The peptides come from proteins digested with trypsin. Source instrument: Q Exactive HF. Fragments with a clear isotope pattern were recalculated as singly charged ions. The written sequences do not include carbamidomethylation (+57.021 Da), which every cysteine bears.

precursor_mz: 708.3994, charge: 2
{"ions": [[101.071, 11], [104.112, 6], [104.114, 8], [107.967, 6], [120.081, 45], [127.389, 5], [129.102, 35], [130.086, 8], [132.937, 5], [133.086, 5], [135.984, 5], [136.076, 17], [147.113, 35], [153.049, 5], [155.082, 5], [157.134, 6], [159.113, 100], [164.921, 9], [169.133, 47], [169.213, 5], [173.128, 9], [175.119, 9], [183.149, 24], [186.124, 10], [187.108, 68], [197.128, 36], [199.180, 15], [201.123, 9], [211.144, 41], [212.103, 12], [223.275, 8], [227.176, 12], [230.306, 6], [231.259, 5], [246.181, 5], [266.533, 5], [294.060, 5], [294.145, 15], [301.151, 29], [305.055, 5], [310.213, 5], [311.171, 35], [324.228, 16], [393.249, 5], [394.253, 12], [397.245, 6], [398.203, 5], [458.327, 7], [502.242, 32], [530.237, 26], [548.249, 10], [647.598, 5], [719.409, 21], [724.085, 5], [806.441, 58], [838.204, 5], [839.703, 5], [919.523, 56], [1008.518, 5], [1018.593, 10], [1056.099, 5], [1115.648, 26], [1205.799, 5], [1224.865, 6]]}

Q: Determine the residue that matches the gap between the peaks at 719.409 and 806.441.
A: Measured gap 87.032 versus residue mass 87.032: a match to serine (S).

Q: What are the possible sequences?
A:
#1 SVNPVLSPTQFVK	0.99

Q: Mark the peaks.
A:
  147.11 y1
  246.18 y2
  393.25 y3
  719.41 y6
  806.44 y7
  919.52 y8
  1018.59 y9
  1115.65 y10
  187.11 b2
  301.15 b3
  398.20 b4
  129.10 y1-18
  130.09 y1-17
  159.11 a2
  169.13 int. PV-28
  173.13 int. LS-28
  197.13 int. PV
  201.12 int. LS
  212.10 int. NP
  310.21 int. PVL
  311.17 int. VNP
  397.25 int. PVLS
  101.07 Q immonium
  120.08 F immonium

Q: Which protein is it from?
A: Abnormal spindle-like microcephaly-associated protein homolog (Aspm, Q8CJ27), residues 367 to 379.